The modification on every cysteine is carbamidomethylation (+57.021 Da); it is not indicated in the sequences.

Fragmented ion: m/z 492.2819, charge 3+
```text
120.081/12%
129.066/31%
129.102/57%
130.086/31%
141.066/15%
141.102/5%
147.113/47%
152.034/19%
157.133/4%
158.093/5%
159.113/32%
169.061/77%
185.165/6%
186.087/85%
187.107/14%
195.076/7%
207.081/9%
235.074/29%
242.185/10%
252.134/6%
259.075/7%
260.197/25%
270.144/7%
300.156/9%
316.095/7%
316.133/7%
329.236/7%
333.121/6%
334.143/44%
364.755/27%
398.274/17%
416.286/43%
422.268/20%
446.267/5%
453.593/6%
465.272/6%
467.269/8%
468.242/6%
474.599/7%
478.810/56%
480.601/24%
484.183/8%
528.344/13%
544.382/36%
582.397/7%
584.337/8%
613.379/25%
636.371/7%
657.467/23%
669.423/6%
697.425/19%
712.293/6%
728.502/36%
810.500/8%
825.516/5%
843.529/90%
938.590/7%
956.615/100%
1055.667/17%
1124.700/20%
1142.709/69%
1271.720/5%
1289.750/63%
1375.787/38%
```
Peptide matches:
  GQM[+15.9949]SVLDALKGVLK	almost certain
Elemental formula: C64H115N17O20S
Calculated mass: 1473.8225 Da
Share of listed intensity explained: 77%
Source protein: 40S ribosomal protein S12 (SMACR_02194, A0A8S8ZUY9)
Species: Sordaria macrospora
Precursor neutral mass: 1473.824 Da
Annotated peaks: y1-18 129.102; y1-17 130.086; y1 147.113; a2 158.093; internal-SV-28 159.113; b2-17 169.061; b2 186.087; internal-SV 187.107; internal-M[+15.9949]S-28 207.081; internal-M[+15.9949]S 235.074; y2-18 242.185; y2 260.197; internal-LDA 300.156; b3-17 316.095; internal-M[+15.9949]SV-18 316.133; y6^2 329.236; b3 333.121; internal-M[+15.9949]SV 334.143; y7^2 364.755; y4-18 398.274; y4 416.286; y8^2 422.268; y9^2 478.810; y10^2 528.344; y5 544.382; y12-18^2 636.371; y6 657.467; y7 728.502; y8-18 825.516; y8 843.529; y9 956.615; y11-18 1124.700; y11 1142.709; y12 1289.750

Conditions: Species of origin: Sordaria macrospora. Sample details: strain: R19027 (wild type); genotype: wild type; genome: PRJNA391581; material: mycelium; time: 7 days; medium: BMM liquid medium; method: trypsin digestion, pH 8. The sample was digested using trypsin.